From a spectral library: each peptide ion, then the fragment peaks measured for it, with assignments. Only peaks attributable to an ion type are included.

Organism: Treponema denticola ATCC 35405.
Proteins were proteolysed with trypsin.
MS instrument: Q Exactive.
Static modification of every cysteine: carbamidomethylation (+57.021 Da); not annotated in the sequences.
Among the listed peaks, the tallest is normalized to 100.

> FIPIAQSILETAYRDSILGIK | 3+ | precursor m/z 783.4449
120.081 57 Imm-F
129.102 20 y_1-H2O
130.086 18 y_1-NH3
136.076 11 Imm-Y
143.118 5 int LG-CO
147.113 26 y_1
157.134 4 int IA-CO
171.113 3 int LG
173.128 6 int SI-CO
183.149 100 int IP-CO
185.128 6 int IA
200.103 12 int AQ
201.123 5 int SI
211.144 37 int IP
215.139 11 int LE-CO
225.123 21 int LE-H2O
233.165 50 a_2
243.134 10 int LE
260.197 7 y_2
261.160 8 b_2
269.124 9 int AQS-H2O
282.181 20 int PIA
287.135 10 int AQS
299.207 5 y_3-H2O
317.218 18 y_3
410.241 8 int PIAQ
430.302 11 y_4
497.273 5 int PIAQS
618.850 4 y_11^2
630.420 5 y_6
739.913 5 y_13^2
796.457 5 y_14^2
839.972 9 y_15^2
895.493 4 y_16-NH3^2
904.001 5 y_16^2
939.520 19 y_17^2
996.063 4 y_18^2
1064.610 4 y_9
1135.647 5 y_10
1236.693 10 y_11
1365.739 10 y_12
1478.822 13 y_13
1591.896 4 y_14
1678.938 7 y_15
Match confidence: 99%

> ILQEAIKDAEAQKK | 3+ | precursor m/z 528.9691
129.102 100 y_1-H2O
130.086 15 y_1-NH3
147.113 20 y_1
199.180 46 a_2
227.175 11 b_2
275.207 14 y_2
311.135 8 int QEA-H2O
329.146 13 int QEA
371.192 5 int LQE
442.229 7 int LQEA
459.257 6 y_8^2
474.304 11 y_4
551.316 4 y_10^2
603.349 4 y_5
670.861 7 y_12-H2O^2
671.352 11 y_12-NH3^2
674.382 10 y_6
736.408 6 y_13^2
771.397 5 y_7-H2O
789.411 20 y_7
917.505 18 y_8
1030.587 7 y_9
1101.625 8 y_10
1230.665 5 y_11
Match confidence: 99%

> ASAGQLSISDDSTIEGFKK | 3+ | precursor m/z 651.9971
120.081 16 Imm-F
129.066 27 int AG
129.102 82 y_1-H2O
130.086 9 y_1-NH3
131.082 64 a_2
141.066 39 b_2-H2O
147.113 16 y_1
159.077 61 b_2
173.128 100 int LS-CO
186.087 65 int GQ
197.128 15 int TI-H2O
201.123 47 int LS
203.067 14 int SD
212.103 36 b_3-H2O
215.139 8 int TI
216.098 7 int SAG
257.124 39 int AGQ
275.208 27 y_2
276.170 11 int FK
287.135 10 b_4
299.171 11 int GQL
318.093 16 int SDD
344.155 8 int SAGQ
422.275 10 y_3
479.298 56 y_4
590.330 11 y_5-H2O
608.340 41 y_5
613.797 16 y_11^2
670.341 8 y_12^2
713.858 9 y_13^2
721.423 27 y_6
822.471 24 y_7
909.504 28 y_8
1024.525 23 y_9
1139.561 22 y_10
1208.577 8 y_11-H2O
1226.591 90 y_11
1339.680 17 y_12
1426.707 25 y_13
Match confidence: 99%

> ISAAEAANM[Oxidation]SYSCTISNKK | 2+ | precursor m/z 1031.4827
129.102 51 y_1-H2O
143.081 26 int AA
147.113 17 y_1
159.077 19 int SA
173.092 6 int AE-CO
173.129 12 a_2
183.113 46 b_2-H2O
201.087 47 int AE
201.123 24 b_2
212.103 12 int SAA-H2O
230.113 33 int SAA
243.145 13 int NK
254.150 82 b_3-H2O
262.086 13 int NM[Oxidation]
272.124 64 int AAE
272.160 40 b_3
275.207 20 y_2
315.202 16 a_4
325.187 13 b_4-H2O
330.177 10 int SNK
343.195 25 b_4
359.155 48 int SAAE
389.250 20 y_3
454.230 12 b_5-H2O
459.257 15 y_4-NH3
476.282 100 y_4
589.366 22 y_5
690.413 23 y_6
728.348 10 b_8
850.442 27 y_7
937.478 60 y_8
1100.542 33 y_9
1169.559 10 y_10-H2O
1170.539 10 y_10-NH3
1187.572 75 y_10
1270.609 33 y_11-CH4SO
1334.603 14 y_11
1384.649 61 y_12-CH4SO
1448.646 31 y_12
1455.689 53 y_13-CH4SO
1519.691 29 y_13
1526.718 35 y_14-CH4SO
1590.739 20 y_14
Match confidence: 99%

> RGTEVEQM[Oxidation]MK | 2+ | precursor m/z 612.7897
129.102 100 y_1-H2O
130.086 31 y_1-NH3
147.113 38 y_1
278.153 19 y_2
336.669 9 b_6^2
361.191 10 y_3-CH4SO
416.227 5 a_4
427.196 5 b_4-NH3
444.221 26 b_4
515.295 7 a_5
526.262 4 b_5-NH3
543.289 33 b_5
580.790 55 precursor-CH4SO^2
644.338 14 a_6
655.306 6 b_6-NH3
672.332 50 b_6
772.397 14 a_7
800.390 41 b_7
883.427 21 b_8-CH4SO
947.421 6 b_8
1014.468 8 b_9-CH4SO
Match confidence: 99%